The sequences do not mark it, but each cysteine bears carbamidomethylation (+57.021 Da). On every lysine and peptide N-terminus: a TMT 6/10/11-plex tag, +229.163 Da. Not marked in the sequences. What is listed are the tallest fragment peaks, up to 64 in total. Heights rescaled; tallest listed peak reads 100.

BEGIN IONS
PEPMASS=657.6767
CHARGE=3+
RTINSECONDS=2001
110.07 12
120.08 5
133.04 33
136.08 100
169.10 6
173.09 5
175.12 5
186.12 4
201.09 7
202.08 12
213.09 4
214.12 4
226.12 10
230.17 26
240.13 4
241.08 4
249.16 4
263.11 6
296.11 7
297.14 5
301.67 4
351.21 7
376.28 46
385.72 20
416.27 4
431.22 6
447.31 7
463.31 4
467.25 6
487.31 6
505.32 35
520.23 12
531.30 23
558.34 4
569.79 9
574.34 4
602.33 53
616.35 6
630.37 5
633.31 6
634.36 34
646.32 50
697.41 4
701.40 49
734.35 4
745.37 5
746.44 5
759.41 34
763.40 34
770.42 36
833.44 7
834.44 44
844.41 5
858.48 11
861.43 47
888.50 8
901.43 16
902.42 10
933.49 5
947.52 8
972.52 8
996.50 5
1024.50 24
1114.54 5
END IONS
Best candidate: DSVAVCYLAEEEK
Conf.: 99%
Calculated monoisotopic mass: 1970.0072 Da
Explained intensity: 61%
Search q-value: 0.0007
Observed mass: 1970.008 Da
Residues the ladder does not order: D1-V3
Peak assignments: 133.04 imm C(cam); 136.08 imm Y; 173.09 AE-CO internal; 201.09 AE internal; 230.17 cleaved tag; 376.28 y1; 487.31 y2-H2O; 505.32 y2; 531.30 b3; 574.34 a4; 602.33 b4; 616.35 y3-H2O; 634.36 y3; 701.40 b5; 763.40 y4; 833.44 a6; 834.44 y5; 861.43 b6; 947.52 y6; 996.50 a7; 1024.50 b7

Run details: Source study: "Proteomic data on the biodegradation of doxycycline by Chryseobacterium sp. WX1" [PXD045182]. Material from Chryseobacterium sp. P567 was analysed. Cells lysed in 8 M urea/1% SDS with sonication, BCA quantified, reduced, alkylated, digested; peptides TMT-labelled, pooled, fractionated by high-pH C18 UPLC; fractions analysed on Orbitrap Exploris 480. Conditions of this sample: strain: WX1; material: cells; time: 24 h; medium: doxycycline degradation medium. Digestion was done with trypsin. Instrument: Orbitrap Exploris 480; fragmentation: HCD.